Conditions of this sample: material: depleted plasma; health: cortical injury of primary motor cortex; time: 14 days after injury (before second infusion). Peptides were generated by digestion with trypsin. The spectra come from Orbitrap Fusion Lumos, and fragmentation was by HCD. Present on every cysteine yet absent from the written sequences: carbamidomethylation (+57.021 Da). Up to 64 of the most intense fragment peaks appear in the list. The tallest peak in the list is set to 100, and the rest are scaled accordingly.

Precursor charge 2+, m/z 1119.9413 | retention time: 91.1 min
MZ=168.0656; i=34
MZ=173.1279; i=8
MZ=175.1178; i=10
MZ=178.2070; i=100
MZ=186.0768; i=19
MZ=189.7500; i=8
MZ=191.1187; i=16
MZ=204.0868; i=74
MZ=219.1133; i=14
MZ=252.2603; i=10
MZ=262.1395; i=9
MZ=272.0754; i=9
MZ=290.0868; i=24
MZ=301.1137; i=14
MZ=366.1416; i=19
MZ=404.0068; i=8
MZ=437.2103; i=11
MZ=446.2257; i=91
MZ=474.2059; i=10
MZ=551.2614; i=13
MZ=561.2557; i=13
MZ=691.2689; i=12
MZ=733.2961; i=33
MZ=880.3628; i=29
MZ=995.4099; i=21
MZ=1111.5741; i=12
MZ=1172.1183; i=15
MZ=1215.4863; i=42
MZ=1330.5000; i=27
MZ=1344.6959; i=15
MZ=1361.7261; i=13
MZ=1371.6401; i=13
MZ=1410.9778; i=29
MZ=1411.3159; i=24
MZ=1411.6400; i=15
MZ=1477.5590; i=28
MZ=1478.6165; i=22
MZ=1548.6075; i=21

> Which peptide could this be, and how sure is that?
  FAGGDAGDAFDGYDFGDDPSDK (0.99)

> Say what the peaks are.
y4 = 446.2257 | y11 = 1215.4863 | y7 = 733.2961 | y8 = 880.3628 | y13 = 1477.5590 | y12 = 1330.5000 | y14 = 1548.6075 | y9 = 995.4099 | a2 = 191.1187 | b2 = 219.1133 | int(AGGD) = 301.1137 | y5 = 561.2557 | b8 = 691.2689 | y2 = 262.1395

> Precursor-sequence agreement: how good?
With a calculated m/z of 1119.9404, the error comes to +0.8 ppm.

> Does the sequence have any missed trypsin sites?
None.

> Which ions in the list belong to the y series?
y2, y4, y5, y7, y8, y9, y11, y12, y13 and y14.

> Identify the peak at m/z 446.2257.
It is y4 at m/z 446.2257: the last 4 residues (PSDK), charge 1+.